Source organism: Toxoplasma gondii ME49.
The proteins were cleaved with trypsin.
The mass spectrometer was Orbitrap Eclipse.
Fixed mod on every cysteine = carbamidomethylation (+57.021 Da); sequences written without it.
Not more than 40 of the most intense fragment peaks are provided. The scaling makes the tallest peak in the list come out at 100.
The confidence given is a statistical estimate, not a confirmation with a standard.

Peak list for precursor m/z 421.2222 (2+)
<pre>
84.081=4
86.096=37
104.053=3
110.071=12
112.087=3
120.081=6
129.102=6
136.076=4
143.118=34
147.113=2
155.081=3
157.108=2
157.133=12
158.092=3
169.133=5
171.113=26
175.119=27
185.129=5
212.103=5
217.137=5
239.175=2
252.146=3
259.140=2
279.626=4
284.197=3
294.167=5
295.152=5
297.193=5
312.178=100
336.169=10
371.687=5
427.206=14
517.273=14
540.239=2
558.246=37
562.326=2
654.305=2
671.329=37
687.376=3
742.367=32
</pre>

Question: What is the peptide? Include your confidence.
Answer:
* VALMDHR | 99%

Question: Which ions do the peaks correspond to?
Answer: 175.119 [y1+], 312.178 [y2+], 427.206 [y3+], 558.246 [y4+], 279.626 [y4++], 671.329 [y5+], 336.169 [y5++], 742.367 [y6+], 371.687 [y6++], 171.113 [b2+], 284.197 [b3+], 157.108 [y1-H2O+], 158.092 [y1-NH3+], 294.167 [y2-H2O+], 295.152 [y2-NH3+], 540.239 [y4-H2O+], 654.305 [y5-NH3+], 143.118 [a2+], 157.133 [internal-AL-CO], 185.129 [internal-AL], 86.096 [imm(L/I)], 104.053 [imm(M)], 110.071 [imm(H)], 112.087 [imm(R-NH3)]

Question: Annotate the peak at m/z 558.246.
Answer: The identity of the m/z 558.246 peak is y4+: the last 4 residues (MDHR), charge 1+.

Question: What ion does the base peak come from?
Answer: Assignment for m/z 312.178: y2+, i.e. the last 2 residues (HR), charge 1+.

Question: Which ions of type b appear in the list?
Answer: b2 and b3.

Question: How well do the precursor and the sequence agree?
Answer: Computed m/z 421.2211, giving +2.7 ppm error.